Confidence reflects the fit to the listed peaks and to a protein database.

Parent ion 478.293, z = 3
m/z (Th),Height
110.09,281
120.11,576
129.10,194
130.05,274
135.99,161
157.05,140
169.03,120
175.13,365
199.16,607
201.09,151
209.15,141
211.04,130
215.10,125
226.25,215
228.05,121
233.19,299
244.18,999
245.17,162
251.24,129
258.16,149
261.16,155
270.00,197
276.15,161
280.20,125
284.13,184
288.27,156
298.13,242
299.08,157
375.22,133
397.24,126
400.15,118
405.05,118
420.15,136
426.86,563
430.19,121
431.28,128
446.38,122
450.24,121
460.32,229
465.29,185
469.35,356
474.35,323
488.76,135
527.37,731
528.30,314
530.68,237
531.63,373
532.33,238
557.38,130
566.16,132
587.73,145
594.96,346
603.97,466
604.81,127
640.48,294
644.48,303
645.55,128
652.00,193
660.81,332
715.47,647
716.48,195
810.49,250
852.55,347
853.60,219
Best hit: LIGSPLHALTALAR, almost certain, 99%
Elemental formula: C65H113N19O17 | Cleavages seen: 8 of 13 | Source protein: Phosphatidate cytidylyltransferase (TGME49_263785, S8F8C8) | Protein positions: 882-895 | Species: Toxoplasma gondii | Precursor neutral mass: 1431.857 Da | Residues whose order the peaks leave open: G3-S4, P5-L6, L9-T10, A11-A13
Labelled peaks:
110.09  immonium H
175.13  y(1)
199.16  a(2)
426.86  y(8)++
430.19  y(4)
531.63  y(10)++
603.97  y(12)++
644.48  y(6)
645.55  y(6) M+1
660.81  y(13)++
715.47  y(7)
716.48  y(7) M+1
852.55  y(8)
853.60  y(8) M+1

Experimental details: Sample origin: Toxoplasma gondii. The sample was digested using trypsin. Source instrument: Orbitrap Eclipse. Fragment tolerance: 0.5 m/z.